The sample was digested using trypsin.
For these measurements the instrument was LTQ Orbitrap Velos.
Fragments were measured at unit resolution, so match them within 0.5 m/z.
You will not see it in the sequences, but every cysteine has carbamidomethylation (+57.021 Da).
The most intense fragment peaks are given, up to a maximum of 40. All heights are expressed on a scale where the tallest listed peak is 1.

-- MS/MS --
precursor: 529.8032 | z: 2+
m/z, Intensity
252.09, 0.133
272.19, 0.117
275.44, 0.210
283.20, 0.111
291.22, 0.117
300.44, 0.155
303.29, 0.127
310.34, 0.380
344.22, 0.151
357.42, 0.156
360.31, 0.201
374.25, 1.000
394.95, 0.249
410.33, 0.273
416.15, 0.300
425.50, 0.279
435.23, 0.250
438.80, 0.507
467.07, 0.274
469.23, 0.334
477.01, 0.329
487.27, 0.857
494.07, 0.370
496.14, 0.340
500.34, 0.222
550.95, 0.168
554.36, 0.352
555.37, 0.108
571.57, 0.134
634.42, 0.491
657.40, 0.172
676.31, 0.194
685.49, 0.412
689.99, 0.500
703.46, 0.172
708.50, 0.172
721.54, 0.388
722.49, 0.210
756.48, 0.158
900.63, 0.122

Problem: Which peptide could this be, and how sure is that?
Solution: (-17.03)-QLISFIAQR
Posterior probability: 99%

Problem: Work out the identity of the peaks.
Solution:
  303.29 y2
  374.25 y3
  487.27 y4
  634.42 y5
  721.54 y6
  425.50 b4
  685.49 b6
  756.48 b7
  703.46 y6-H2O
  554.36 b5-H2O
  310.34 a3
  722.49 y6 isotope

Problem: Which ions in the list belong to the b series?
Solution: b4, b6 and b7.

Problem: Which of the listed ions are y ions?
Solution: y2, y3, y4, y5 and y6.

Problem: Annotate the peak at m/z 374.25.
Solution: Ion y3 is the peak at m/z 374.25: the last 3 residues (AQR), charge 1+.